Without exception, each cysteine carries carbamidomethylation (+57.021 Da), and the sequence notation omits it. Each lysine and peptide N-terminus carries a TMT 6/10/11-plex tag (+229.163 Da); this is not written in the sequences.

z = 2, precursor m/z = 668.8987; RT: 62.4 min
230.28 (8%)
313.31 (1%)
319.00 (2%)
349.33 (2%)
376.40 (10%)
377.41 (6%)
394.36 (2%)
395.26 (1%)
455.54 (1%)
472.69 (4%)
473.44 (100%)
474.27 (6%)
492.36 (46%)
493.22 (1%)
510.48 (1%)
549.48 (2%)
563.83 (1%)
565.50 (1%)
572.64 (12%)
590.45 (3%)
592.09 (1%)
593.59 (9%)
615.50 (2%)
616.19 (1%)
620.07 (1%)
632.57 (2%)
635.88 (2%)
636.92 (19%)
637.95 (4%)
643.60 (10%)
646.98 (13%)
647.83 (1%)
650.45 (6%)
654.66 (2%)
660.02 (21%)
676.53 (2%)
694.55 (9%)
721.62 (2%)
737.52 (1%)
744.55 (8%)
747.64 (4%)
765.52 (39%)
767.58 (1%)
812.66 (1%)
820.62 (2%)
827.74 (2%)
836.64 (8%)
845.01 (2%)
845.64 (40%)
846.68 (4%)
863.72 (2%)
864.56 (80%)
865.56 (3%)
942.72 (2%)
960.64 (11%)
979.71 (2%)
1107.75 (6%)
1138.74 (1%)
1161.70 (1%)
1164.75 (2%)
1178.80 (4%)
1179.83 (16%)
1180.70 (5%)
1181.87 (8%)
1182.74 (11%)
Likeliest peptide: FN(+0.98)TTAVPK, probability 99%
Mods: deamidation on N2 | Precursor mass error: +1.8 ppm | Cleavages seen: 7 of 7 | Taxon: Mus musculus
Peak identities:
473.44,y2
864.56,b6
492.36,b2
845.64,y6
765.52,b5
660.02,precursor-H2O++
572.64,y3
960.64,y7
376.40,y1
643.60,y4
593.59,b3
694.55,b4
744.55,y5
836.64,a6
747.64,b5-H2O
865.56,b6 isotope
493.22,b2 isotope

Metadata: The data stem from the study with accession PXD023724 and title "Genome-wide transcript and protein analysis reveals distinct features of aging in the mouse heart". Organism: Mus musculus. Conditions of this sample: strain: Diversity Outbred; material: heart; mixed in run: 10 mice of ages 6, 12 and 18 months, both sexes. Proteolysis: trypsin. The spectra come from Orbitrap Fusion, and fragmentation was by CID. Fragments were measured at unit resolution, so match them within 0.5 m/z.